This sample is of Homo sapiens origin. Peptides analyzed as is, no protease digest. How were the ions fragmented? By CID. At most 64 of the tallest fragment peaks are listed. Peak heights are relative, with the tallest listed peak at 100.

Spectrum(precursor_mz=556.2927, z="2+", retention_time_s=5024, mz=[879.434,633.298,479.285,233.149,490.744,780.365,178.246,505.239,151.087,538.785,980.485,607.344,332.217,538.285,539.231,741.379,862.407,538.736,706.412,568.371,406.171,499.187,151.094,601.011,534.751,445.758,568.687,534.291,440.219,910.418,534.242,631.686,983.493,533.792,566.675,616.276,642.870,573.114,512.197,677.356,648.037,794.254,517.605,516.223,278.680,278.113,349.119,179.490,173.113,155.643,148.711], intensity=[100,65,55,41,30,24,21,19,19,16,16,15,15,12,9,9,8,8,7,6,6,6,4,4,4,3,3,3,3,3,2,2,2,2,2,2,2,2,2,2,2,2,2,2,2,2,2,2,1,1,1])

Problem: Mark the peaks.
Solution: y2 (233.149) | b2 (278.113) | y3 (332.217) | b3 (406.171) | y4 (479.285) | b4 (505.239) | y5 (607.344) | b5-NH3 (616.276) | b5 (633.298) | y6 (706.412) | b6 (780.365) | b7-NH3 (862.407) | b7 (879.434) | b8 (980.485)

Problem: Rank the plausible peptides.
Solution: NYQVQFVTL, 0.99

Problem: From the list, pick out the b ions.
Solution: b2, b3, b4, b5, b6, b7 and b8.

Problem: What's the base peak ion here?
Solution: The ion observed at m/z 879.434 is b7. It represents the first 7 residues (NYQVQFV), charge 1+.